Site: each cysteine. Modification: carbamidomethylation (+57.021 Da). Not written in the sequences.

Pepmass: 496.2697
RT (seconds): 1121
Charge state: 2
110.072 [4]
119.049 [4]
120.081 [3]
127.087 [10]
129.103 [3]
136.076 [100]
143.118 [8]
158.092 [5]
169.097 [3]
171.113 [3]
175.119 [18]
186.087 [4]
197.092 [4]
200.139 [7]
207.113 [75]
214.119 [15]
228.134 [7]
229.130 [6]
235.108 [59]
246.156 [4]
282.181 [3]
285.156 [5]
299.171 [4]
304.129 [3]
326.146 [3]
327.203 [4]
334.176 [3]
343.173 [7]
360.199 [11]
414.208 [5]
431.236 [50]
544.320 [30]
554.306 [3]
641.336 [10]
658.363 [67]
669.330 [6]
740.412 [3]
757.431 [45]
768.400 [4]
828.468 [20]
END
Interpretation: YAVNIANAR
Estimated confidence: 99%
Molecular formula: C43H70N14O13 | Monoisotopic mass: 990.5247 Da | Intensity explained: 91% | Cleavages seen: 8 of 8 | Precursor neutral mass: 990.525 Da
Ions assigned:
| m/z | ion |
|---|---|
| 175.119 | y1 +R |
| 246.156 | y2 +A |
| 360.199 | y3 +N |
| 431.236 | y4 +A |
| 544.320 | y5 +I |
| 658.363 | y6 +N |
| 757.431 | y7 +V |
| 828.468 | y8 +A |
| 235.108 | b2 +YA |
| 334.176 | b3 +V |
| 158.092 | y1-NH3 |
| 229.130 | y2-NH3 |
| 343.173 | y3-NH3 |
| 414.208 | y4-NH3 |
| 641.336 | y6-NH3 |
| 207.113 | a2 |
| 143.118 | int. AV-CO |
| 171.113 | int. AV |
| 186.087 | int. AN |
| 200.139 | int. NI-CO |
| 214.119 | int. VN |
| 228.134 | int. NI |
| 285.156 | int. AVN |
| 299.171 | int. NIA |
| 327.203 | int. VNI |
| 136.076 | immonium Y |

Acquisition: Sample species: Methylomonas sp. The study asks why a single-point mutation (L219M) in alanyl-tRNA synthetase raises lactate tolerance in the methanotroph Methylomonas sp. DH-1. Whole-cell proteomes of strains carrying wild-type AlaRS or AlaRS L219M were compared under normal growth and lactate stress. Recorded for this sample: strain: DH-1; material: cells; medium: nitrate mineral salts medium with 20% methane. Proteolysis: trypsin. Measured on Q Exactive Plus (HCD).